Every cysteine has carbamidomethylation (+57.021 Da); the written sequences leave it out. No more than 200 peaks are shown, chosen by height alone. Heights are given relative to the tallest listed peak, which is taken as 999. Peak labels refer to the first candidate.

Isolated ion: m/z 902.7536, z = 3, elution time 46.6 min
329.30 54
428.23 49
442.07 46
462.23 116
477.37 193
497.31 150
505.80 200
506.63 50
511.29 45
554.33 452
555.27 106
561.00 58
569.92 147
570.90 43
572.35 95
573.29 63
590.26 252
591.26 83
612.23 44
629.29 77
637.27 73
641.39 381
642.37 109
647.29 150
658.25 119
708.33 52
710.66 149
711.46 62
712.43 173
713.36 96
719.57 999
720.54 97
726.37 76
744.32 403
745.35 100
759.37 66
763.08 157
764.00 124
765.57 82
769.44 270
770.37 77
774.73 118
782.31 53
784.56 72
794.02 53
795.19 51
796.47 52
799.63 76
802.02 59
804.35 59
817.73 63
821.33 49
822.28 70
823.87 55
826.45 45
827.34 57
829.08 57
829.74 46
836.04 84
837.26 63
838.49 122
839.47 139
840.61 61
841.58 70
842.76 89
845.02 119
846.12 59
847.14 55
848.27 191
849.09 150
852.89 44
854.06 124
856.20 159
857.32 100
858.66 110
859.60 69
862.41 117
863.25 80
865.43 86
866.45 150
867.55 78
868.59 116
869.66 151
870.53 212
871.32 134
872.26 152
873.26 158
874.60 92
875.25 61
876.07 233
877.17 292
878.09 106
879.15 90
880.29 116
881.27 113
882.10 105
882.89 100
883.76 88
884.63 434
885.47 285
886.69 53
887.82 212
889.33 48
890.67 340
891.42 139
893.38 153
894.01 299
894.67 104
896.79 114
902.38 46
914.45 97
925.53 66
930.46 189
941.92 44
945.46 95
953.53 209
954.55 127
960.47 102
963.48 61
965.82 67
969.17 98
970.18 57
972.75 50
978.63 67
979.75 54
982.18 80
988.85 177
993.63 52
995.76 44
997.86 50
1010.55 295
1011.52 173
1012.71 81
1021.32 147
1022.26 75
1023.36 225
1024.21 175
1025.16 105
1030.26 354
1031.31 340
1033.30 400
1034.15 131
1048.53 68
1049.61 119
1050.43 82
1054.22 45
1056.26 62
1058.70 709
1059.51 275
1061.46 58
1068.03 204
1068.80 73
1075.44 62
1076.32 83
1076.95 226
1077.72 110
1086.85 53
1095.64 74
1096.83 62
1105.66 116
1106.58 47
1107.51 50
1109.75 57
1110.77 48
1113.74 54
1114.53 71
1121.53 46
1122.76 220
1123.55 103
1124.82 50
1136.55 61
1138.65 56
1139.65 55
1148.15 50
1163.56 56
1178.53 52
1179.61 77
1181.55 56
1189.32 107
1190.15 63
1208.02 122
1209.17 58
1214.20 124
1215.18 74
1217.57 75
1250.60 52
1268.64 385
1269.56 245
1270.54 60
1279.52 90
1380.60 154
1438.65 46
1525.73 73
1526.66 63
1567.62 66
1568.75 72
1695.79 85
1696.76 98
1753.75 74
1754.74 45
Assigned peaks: 329.30: y3 +PGR, 1695.79: y18, 877.17: y19²⁺ +G, 925.53: y20²⁺ +P, 969.17: y21²⁺ +S, 1033.30: y22²⁺ +E, 1076.95: y23²⁺ +S, 1105.66: y24²⁺ +G, 497.31: b5, 554.33: b6 +G, 641.39: b7 +S, 1179.61: b13, 555.27: b6 iso1, 642.37: b7 iso1, 1696.76: y18 iso1
Call: [Gln->pyro-Glu]-QQSLGGSESPGPAPCSPGLSASPASSPGR - toss-up
Observed mass: 2705.239 Da

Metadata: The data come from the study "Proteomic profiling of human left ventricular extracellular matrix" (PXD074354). Sample species: Homo sapiens. Decellularized human left ventricular extracellular matrix, used as a scaffold for recellularized engineered heart tissues in cardiotoxicity testing, was profiled by proteomics to characterize its composition. Pooled matrix samples were extracted into guanidine-soluble and guanidine-insoluble fractions and analysed by LC-MS/MS. Recorded for this sample: material: decellularized left ventricular extracellular matrix (pooled). Peptides were produced with trypsin as the protease. The mass spectrometer used was LTQ Orbitrap, with CID as the fragmentation method. Fragments were measured at unit resolution, so match them within 0.5 m/z.